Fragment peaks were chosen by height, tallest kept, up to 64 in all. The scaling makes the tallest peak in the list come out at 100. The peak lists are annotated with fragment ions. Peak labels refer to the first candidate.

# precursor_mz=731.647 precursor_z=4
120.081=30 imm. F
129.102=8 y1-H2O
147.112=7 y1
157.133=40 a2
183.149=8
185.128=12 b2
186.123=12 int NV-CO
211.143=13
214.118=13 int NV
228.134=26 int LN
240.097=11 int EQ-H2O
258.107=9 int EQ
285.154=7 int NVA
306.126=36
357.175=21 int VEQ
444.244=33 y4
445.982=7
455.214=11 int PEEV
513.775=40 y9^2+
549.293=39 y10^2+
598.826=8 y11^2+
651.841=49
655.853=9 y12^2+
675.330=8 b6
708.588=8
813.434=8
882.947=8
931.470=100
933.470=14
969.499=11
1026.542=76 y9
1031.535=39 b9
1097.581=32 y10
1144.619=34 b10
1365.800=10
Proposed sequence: ALFDEVKEVIVEQLNVAPEEVKPEAK
ID confidence: good
Not ruled out: none
Modified residues: none; Monoisotopic mass: 2922.5590 Da; Matched intensity: 66%; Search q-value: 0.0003; Protein: Acyl carrier protein (acpP, B9L7V8); Protein positions: 2-27; Measured neutral mass: 2922.559 Da; Order not fixed by the main ion series: A1-L2, F3-V6, K7-V9, V11-L14, P18-K22, P23-A25

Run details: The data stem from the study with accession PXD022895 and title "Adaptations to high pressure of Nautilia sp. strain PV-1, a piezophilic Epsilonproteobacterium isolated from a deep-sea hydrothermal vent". Sample source (organism): Nautilia sp. PV-1. Sample conditions: strain: PV-1; material: cells; genome: NZ_CP026530. The proteins underwent trypsin digestion. Recorded on Q Exactive HF.